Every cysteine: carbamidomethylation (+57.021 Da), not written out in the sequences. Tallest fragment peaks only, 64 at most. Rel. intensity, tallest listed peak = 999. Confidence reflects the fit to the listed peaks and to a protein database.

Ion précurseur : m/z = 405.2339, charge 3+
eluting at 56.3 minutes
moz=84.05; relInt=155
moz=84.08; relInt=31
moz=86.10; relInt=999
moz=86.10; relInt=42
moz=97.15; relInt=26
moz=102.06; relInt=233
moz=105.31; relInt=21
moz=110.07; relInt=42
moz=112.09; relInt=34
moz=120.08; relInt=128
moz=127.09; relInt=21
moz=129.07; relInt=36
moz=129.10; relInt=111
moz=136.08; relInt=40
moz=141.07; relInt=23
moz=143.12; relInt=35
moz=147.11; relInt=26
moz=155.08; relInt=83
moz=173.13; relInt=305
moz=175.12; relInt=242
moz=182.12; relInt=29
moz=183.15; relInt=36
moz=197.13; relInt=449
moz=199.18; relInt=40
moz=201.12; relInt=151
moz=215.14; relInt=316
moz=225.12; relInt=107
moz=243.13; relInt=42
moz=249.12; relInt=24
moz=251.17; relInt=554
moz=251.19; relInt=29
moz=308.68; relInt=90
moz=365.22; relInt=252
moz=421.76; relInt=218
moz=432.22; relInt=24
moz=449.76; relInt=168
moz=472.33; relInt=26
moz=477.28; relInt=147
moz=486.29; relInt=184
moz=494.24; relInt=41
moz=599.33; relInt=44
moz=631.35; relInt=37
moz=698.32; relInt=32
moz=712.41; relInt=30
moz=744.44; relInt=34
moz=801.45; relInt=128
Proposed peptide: ELEIIDGIRR
Assignment confidence: almost certain
Modified residues: none | Precursor mass error: -2.3 ppm | Share of listed intensity explained: 62% | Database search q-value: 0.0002 | Protein: Transcriptional regulator, CopG family (Pden_0145, A1AYB8) | Protein positions: 45-54 | Organism: Paracoccus denitrificans | Neutral mass: 1212.680 Da | Order not fixed by the main ion series: E1-L2, G7-R9
Peaks accounted for: 84.05 [imm. E-H2O] | 86.10 [imm. L/I] | 102.06 [a1] | 112.09 [imm. R-NH3] | 175.12 [y1] | 215.14 [a2] | 225.12 [b2-H2O] | 243.13 [b2] | 251.17 [y4++] | 308.68 [y5++] | 365.22 [y6++] | 421.76 [y7++] | 477.28 [y8-H2O++] | 486.29 [y8++] | 599.33 [y5-NH3] | 712.41 [y6-NH3]

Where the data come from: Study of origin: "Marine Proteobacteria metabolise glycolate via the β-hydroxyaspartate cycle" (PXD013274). Origin (species): Paracoccus denitrificans PD1222. Sample conditions: strain: PD1222; material: cells; time: mid-exponential phase; extract: SDS lysate, tryptic peptides (SP3). Protease used: trypsin. The data come from Q Exactive.